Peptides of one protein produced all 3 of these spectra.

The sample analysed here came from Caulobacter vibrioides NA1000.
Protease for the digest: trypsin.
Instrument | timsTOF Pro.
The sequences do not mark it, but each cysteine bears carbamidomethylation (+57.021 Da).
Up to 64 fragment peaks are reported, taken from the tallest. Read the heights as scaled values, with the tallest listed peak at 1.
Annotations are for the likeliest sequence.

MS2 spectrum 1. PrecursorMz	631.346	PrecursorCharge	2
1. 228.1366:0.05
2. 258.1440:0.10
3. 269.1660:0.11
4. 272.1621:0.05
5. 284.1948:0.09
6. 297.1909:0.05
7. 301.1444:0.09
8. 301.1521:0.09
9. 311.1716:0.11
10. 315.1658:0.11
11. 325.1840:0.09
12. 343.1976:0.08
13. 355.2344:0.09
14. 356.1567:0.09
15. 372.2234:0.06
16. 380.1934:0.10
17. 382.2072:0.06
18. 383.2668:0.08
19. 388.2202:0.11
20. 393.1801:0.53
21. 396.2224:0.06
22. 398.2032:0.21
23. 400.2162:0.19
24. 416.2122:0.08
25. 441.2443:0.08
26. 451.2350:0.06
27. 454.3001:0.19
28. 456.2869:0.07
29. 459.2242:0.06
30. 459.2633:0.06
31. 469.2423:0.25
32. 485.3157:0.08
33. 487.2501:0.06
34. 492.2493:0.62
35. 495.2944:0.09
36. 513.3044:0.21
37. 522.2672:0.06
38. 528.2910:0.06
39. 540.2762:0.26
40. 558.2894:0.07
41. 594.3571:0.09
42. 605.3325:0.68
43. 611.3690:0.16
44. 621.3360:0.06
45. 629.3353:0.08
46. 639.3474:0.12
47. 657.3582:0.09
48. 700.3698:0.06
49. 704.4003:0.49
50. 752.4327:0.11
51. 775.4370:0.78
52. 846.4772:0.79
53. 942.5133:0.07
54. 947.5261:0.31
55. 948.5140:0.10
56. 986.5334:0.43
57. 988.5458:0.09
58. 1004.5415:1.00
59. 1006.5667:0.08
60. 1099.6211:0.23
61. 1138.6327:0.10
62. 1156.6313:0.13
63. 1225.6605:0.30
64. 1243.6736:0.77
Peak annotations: y3 +MDK = 393.18, y4 +V = 492.25, y5 +I = 605.33, y6 +V = 704.40, y7 +A = 775.44, y7 2+ = 388.22, y8 +A = 846.48, y9 +T = 947.53, y10 +G = 1004.54, b3 +SGL = 258.14, b4 +G = 315.17, b5 +T = 416.21, b6 +A = 487.25, b7 +A = 558.29, b8 +V = 657.36, y10-H2O = 986.53, y11-H2O = 1099.62, y12-H2O = 1156.63, b5-H2O = 398.20, b6-H2O = 469.24, b7-H2O = 540.28, b8-H2O = 639.35, b9-H2O = 752.43, internal-LGT = 272.16, internal-AVI = 284.19, internal-GTAA = 301.15, internal-LGTA = 343.20, internal-AAVI = 355.23, internal-AVIV = 383.27, internal-IVMD = 459.22
Candidate peptides:
* SGLGTAAVIVMDK (prob. 99%)

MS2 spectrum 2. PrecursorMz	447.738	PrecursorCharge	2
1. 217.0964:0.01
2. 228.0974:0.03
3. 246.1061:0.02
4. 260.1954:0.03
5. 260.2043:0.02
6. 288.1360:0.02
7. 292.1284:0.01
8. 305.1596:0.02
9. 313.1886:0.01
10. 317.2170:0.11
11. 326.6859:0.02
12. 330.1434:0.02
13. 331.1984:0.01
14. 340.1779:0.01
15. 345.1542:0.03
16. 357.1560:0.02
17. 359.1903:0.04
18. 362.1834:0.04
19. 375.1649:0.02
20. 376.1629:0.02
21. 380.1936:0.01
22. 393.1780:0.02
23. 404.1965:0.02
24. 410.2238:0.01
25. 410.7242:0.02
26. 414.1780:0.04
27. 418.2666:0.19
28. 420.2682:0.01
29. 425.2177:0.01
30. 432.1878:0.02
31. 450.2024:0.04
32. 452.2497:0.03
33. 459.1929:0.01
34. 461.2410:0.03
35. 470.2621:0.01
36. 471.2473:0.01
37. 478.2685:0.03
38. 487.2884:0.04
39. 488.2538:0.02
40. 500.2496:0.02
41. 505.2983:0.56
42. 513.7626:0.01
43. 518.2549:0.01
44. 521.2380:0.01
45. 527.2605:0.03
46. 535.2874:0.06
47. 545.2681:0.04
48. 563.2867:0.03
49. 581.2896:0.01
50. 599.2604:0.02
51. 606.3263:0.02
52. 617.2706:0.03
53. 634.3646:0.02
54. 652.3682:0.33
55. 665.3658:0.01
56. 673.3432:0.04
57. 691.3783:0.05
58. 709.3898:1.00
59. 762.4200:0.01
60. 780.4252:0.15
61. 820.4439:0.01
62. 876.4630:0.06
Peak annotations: y2 +LK = 260.20, y3 +G = 317.22, y4 +T = 418.27, y5 +S = 505.30, y6 +F = 652.37, y6 2+ = 326.69, y7 +G = 709.39, y8 +A = 780.43, y5-H2O = 487.29, y6-H2O = 634.36, y7-H2O = 691.38, y8-H2O = 762.42, y9-H2O 2+ = 410.22, b6-H2O = 459.19, b8-H2O = 617.27, internal-STG-H2O = 228.10, internal-STG = 246.11, internal-GFS = 292.13, internal-STGL = 359.19, internal-GFST = 393.18
Candidate peptides:
* GGAGFSTGLK (prob. 99%)

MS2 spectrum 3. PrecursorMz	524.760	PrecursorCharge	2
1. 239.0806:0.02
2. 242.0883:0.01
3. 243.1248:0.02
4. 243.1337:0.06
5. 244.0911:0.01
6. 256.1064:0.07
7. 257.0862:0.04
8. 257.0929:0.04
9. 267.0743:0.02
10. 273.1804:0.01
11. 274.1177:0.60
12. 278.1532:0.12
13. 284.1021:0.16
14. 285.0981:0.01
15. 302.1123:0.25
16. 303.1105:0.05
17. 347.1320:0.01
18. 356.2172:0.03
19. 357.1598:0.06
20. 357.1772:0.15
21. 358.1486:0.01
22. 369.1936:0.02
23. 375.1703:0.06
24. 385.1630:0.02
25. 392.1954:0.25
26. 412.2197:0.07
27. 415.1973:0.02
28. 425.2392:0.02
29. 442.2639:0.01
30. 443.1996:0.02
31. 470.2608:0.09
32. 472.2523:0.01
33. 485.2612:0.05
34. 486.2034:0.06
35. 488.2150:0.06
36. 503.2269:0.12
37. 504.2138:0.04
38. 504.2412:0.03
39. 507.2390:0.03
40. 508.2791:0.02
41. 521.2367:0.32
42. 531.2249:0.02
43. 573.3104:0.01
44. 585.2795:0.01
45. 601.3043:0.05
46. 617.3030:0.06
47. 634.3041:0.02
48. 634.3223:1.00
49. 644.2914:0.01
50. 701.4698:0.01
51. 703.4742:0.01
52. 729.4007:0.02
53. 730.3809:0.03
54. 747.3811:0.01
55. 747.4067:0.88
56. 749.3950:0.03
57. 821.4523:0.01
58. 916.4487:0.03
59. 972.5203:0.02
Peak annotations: y2 +MK = 278.15, y3 +N = 392.20, y4 +E = 521.24, y5 +I = 634.32, y6 +I = 747.41, b2 +DW = 302.11, b3 +I = 415.20, y3-NH3 = 375.17, y4-H2O = 503.23, y4-NH3 = 504.21, y6-H2O = 729.40, y6-NH3 = 730.38, b2-H2O = 284.10, a2 = 274.12, internal-IE = 243.13, internal-EN = 244.09, internal-IIE = 356.22, internal-IEN = 357.18, internal-IIEN = 470.26, internal-IENM = 488.22
Candidate peptides:
* DWIIENMK (prob. 99%)

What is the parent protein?
NADH-quinone oxidoreductase subunit F (nuoF, A0A0H3C9B9).

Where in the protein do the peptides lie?
DWIIENMK (44-51), GGAGFSTGLK (59-68), SGLGTAAVIVMDK (317-329).

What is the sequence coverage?
31 of 439 residues; coverage 7%.